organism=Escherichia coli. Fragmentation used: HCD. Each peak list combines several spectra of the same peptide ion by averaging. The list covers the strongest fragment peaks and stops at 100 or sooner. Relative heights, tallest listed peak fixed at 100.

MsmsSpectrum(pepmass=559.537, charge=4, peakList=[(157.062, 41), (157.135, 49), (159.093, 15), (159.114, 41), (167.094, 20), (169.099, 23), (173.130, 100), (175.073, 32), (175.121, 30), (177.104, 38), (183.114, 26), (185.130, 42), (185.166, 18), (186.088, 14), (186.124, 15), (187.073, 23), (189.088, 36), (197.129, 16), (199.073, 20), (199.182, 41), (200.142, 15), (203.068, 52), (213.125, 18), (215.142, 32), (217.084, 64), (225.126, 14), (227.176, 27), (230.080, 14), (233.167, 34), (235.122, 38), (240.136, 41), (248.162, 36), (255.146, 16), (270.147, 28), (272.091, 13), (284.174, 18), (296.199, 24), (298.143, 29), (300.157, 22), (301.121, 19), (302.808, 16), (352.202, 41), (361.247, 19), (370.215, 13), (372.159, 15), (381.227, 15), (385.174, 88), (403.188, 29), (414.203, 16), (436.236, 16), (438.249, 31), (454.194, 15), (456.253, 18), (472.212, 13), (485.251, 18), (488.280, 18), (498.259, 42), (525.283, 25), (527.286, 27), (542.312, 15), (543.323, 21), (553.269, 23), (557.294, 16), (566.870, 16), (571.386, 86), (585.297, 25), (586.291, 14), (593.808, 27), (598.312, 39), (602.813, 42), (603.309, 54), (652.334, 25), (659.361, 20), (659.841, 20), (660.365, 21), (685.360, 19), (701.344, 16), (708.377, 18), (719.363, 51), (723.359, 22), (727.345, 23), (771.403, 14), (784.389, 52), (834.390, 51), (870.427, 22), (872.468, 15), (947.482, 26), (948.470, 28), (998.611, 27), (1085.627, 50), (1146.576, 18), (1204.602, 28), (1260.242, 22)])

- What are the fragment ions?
  284.174,y2 +HK
381.227,y3 +P
438.249,y4 +G
525.283,y5 +S
719.363,y6 +H[Carbamidomethyl]
834.390,y7 +D
947.482,y8 +L
1204.602,y11 +GSL
602.813,y11^2+
659.361,y12^2+ +L
203.068,b2 +SD
403.188,b4 +IS
603.309,b6 +IS
701.344,y6-18
593.808,y11-18^2+
298.143,b3-18
385.174,b4-18
498.259,b5-18
585.297,b6-18
771.403,b8-18
175.073,a2
300.157,int ELG
586.291,b6-18 isotope
948.470,y8 isotope

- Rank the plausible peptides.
  SDISISVSELGSLLDH[Carbamidomethyl]SGPHK - 99%